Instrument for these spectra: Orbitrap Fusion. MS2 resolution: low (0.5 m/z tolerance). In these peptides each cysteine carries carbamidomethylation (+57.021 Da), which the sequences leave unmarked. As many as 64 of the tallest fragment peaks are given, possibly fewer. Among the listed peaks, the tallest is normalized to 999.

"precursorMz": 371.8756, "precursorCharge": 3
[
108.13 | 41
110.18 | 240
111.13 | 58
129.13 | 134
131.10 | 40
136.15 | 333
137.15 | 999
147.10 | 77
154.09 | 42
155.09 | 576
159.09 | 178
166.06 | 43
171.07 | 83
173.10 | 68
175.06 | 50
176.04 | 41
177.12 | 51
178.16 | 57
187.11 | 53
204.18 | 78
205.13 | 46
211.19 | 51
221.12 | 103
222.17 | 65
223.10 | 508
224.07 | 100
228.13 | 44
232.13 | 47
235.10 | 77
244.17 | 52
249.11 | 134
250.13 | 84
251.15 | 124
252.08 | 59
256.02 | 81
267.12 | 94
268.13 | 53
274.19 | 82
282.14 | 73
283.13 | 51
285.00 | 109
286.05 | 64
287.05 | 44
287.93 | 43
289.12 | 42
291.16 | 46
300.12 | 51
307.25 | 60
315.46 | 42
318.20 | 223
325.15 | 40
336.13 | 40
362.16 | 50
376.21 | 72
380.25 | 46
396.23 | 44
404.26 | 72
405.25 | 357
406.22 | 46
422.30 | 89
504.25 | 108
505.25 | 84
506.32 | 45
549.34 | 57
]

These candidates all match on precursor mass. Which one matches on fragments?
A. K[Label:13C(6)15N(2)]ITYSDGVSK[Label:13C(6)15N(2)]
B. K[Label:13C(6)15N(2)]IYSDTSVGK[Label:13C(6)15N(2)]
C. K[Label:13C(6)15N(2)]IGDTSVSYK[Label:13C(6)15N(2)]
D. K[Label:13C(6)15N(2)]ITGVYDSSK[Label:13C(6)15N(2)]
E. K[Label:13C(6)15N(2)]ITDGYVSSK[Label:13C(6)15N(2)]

C, i.e. K[Label:13C(6)15N(2)]IGDTSVSYK[Label:13C(6)15N(2)]. Ion matches (b and y): 4 for A, 4 for B, 10 for C, 6 for D and 4 for E.

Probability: 99%
Ion assignments: immonium Y (136.15); y1-H2O (137.15); y1 (155.09); b2-H2O (232.13); b3 (307.25); y2 (318.20); y3 (405.25); y3 13C (406.22); b4 (422.30); y4 (504.25)